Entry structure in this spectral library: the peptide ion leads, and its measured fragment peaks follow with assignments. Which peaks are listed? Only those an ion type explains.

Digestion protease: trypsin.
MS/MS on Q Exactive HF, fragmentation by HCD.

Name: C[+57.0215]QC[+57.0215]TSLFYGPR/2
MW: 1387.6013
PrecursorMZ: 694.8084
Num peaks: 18
133.0425 27 a1
136.0751 5 imm(Y)
189.0864 7 int TS
271.0844 7 b2-H2O
272.0691 12 b2-NH3
289.0966 35 b2
329.1919 23 y3
449.1214 12 b3
492.2570 21 y4
605.7794 9 y10-H2O++
619.1896 5 b5-H2O
639.3197 36 y5
685.7968 14 prec-H2O++
752.4042 16 y6
839.4369 45 y7
940.4901 41 y8
1100.5157 100 y9
1211.5381 10 y10-NH3
Estimated probability: 99%